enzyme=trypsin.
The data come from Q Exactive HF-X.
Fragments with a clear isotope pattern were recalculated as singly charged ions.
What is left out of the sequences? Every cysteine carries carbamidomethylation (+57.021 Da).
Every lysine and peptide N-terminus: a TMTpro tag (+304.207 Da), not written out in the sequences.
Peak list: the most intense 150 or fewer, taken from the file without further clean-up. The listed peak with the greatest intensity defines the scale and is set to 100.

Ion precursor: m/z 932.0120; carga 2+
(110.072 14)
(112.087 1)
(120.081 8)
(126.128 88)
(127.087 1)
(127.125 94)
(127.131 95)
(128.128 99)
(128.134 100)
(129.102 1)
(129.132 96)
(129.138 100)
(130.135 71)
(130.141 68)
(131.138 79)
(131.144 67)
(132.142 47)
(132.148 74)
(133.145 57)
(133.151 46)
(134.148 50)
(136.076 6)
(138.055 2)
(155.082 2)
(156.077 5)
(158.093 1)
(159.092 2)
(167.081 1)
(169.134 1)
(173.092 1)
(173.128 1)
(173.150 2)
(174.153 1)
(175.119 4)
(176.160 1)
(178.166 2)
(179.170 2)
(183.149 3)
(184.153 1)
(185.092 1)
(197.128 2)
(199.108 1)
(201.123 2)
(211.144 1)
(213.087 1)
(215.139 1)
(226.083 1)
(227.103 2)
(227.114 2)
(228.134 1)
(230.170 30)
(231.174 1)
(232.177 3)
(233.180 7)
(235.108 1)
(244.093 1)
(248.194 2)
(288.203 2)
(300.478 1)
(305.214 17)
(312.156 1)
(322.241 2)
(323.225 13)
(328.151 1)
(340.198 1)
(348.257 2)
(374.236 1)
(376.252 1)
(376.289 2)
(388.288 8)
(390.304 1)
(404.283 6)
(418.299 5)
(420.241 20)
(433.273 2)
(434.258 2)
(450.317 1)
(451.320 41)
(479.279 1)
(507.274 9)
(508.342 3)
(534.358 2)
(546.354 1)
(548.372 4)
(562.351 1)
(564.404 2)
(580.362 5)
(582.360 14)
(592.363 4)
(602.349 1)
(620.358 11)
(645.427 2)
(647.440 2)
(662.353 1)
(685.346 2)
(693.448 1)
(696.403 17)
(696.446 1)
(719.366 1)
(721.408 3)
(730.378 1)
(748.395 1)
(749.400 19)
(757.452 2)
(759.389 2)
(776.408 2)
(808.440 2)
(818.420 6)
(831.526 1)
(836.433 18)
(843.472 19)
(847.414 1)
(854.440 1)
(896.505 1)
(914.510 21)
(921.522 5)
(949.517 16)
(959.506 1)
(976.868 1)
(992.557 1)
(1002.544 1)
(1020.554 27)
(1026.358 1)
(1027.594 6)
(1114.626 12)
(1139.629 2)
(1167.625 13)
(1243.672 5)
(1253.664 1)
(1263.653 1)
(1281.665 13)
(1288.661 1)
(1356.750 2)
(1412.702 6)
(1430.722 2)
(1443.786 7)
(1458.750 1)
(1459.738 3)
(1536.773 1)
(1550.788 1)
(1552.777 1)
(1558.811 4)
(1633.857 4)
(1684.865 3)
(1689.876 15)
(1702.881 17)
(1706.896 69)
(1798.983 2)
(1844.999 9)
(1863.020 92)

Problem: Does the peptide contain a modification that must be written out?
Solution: Yes, this peptide carries deamidation on N1.

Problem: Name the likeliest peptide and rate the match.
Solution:
* N(+0.98)SLESLAFNMK - 99%

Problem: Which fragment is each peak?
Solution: 120.081 imm F; 126.128 reporter ion; 127.125 reporter ion; 127.131 reporter ion; 128.128 reporter ion; 128.134 reporter ion; 129.132 reporter ion; 129.138 reporter ion; 130.135 reporter ion; 130.141 reporter ion; 131.138 reporter ion; 131.144 reporter ion; 132.142 reporter ion; 132.148 reporter ion; 133.145 reporter ion; 133.151 reporter ion; 134.148 reporter ion; 173.128 SL-CO internal; 201.123 SL internal; 305.214 cleaved tag; 420.241 b1; 451.320 y1; 479.279 a2; 507.274 b2; 582.360 y2; 592.363 a3; 602.349 b3-H2O; 620.358 b3; 696.403 y3; 721.408 a4; 749.400 b4; 808.440 a5; 818.420 b5-H2O; 836.433 b5; 843.472 y4; 914.510 y5; 921.522 a6; 949.517 b6; 992.557 a7; 1002.544 b7-H2O; 1020.554 b7; 1027.594 y6; 1114.626 y7; 1139.629 a8; 1167.625 b8; 1243.672 y8; 1253.664 a9; 1263.653 b9-H2O; 1281.665 b9; 1356.750 y9; 1412.702 b10; 1443.786 y10; 1863.020 precursor

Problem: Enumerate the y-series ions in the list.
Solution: y1, y2, y3, y4, y5, y6, y7, y8, y9 and y10.

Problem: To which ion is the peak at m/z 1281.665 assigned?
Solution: Identity of m/z 1281.665: b9 - the first 9 residues (NSLESLAFN), charge 1+.

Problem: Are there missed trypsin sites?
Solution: Missed cleavages: none.

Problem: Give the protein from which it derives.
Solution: Heat shock cognate 71 kDa protein-like (LOC103059585, A0A9F2WEE5), residues 540 to 550.